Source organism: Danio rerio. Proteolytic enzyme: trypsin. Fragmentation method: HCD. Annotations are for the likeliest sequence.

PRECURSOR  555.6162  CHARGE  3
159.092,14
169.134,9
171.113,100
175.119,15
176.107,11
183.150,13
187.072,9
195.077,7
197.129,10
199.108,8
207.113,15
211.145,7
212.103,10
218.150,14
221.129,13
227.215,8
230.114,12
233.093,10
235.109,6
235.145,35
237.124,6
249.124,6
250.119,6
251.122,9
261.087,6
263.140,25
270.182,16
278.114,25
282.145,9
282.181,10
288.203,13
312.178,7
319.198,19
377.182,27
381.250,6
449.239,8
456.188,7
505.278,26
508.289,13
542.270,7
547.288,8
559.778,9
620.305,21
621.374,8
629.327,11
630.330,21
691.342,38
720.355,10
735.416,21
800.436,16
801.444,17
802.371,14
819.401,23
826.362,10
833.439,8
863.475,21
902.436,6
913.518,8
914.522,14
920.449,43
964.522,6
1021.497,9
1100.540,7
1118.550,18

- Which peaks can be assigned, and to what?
  159.092 immonium W; 171.113 b2; 187.072 int(AD); 199.108 int(PT); 212.103 int(NP); 218.150 y2; 230.114 int(TQ); 235.145 int(VY-CO); 250.119 int(YN-CO); 263.140 int(VY); 270.182 b3; 278.114 int(YN); 319.198 y3; 377.182 int(VYN); 505.278 y4; 547.288 b5; 559.778 y10^2; 620.305 y5; 691.342 y6; 802.371 y7-NH3; 819.401 y7; 902.436 y8-H2O; 920.449 y8; 1021.497 y9; 1100.540 y10-H2O; 1118.550 y10

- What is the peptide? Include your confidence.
  AVVYNPTTQADWTAK (confidence 0.99)